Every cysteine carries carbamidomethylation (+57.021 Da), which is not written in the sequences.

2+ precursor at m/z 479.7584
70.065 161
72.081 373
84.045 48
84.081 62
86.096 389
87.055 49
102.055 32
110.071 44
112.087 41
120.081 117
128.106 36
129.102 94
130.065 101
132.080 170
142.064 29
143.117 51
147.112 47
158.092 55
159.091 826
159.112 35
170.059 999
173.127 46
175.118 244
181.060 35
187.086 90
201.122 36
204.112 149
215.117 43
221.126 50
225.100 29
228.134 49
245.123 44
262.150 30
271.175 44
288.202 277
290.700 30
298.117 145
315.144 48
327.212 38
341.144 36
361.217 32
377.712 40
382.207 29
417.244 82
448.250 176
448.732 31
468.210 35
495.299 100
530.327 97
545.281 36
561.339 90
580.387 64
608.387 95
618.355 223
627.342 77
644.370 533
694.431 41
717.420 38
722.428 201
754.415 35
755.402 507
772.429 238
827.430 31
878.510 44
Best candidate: WQNLELR - 0.99
PTMs: none; Calculated monoisotopic mass: 957.5032 Da; Cleavages seen: 6 of 6; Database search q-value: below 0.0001; Observed mass: 957.502 Da; Order taken from the database: none
Peaks accounted for: [(159.091, "imm. W"), (644.370, "y5"), (755.402, "y6-NH3"), (86.096, "imm. L/I"), (288.202, "y2"), (175.118, "y1"), (772.429, "y6"), (298.117, "b2-NH3"), (530.327, "y4"), (417.244, "y3"), (627.342, "y5-NH3"), (158.092, "y1-NH3"), (87.055, "imm. N"), (228.134, "internal-NL"), (84.045, "imm. E-H2O"), (315.144, "b2"), (271.175, "y2-NH3"), (112.087, "imm. R-NH3"), (377.712, "y6-H2O++"), (754.415, "y6-H2O"), (102.055, "imm. E")]

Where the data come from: The biological material was derived from Mytilus edulis. Conditions of this sample: material: digestive gland mitochondria; extract: phosphoprotein enrichment; treatment: hypoxia-reoxygenation (10 min anoxia, 15 min reoxygenation). The digestion used trypsin. The measurements were made on Q Exactive.